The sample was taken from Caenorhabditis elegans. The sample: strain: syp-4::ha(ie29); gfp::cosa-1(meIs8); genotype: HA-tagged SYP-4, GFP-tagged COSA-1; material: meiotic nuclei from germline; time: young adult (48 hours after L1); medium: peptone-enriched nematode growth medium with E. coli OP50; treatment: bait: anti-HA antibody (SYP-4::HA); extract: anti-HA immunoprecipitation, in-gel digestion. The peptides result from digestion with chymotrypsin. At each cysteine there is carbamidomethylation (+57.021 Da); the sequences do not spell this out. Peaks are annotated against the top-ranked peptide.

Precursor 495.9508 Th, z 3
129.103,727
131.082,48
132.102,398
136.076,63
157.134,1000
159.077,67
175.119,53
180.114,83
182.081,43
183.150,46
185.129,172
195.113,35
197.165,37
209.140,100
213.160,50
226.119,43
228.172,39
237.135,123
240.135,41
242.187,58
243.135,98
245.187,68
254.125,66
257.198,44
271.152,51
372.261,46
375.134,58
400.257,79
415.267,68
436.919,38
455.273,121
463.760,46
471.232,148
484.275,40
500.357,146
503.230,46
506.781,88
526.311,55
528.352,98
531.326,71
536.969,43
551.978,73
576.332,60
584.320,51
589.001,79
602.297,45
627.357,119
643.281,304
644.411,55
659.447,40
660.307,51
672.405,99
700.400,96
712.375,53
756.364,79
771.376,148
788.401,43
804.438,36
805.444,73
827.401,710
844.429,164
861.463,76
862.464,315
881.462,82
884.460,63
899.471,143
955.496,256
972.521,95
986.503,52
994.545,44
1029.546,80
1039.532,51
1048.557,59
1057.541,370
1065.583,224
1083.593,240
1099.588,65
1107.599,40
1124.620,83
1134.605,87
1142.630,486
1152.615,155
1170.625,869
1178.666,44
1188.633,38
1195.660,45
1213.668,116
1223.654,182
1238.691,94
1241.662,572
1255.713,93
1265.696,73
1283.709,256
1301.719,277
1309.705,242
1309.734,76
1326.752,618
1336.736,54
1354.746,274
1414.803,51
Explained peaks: a2 (157.134), b11 (1170.625), b8 (827.401), a13 (1326.752), b12 (1241.662), a11 (1142.630), y1 (132.102), y12 (1301.719), b13 (1354.746), b9 (955.496), y12-H2O (1283.709), b10 (1083.593), b10-H2O (1065.583), b12-H2O (1223.654), b2 (185.129), b11-H2O (1152.615), internal-NRAE (471.232), b4 (455.273), a12 (1213.668), internal-KSAI (400.257), y2 (245.187), internal-KKSA (415.267), internal-SA (159.077), b5 (526.311), b13-H2O (1336.736), b7 (712.375), internal-NR (271.152), y13 (1414.803), internal-SA-CO (131.082), internal-KK (257.198), y6 (659.447)
Top candidate: AINRAEGDKKSAIL
Conf.: 99%
Formula: C63H112N20O21 | Theoretical neutral mass: 1484.8311 Da | Intensity explained: 55% | Cleavages seen: 11 of 13 | Protein: Stomatin-like protein stl-1 (stl-1, H2FLJ1) | Species: Caenorhabditis elegans | Precursor neutral mass: 1484.831 Da | Residues whose order the peaks leave open: N3-R4, E6-G7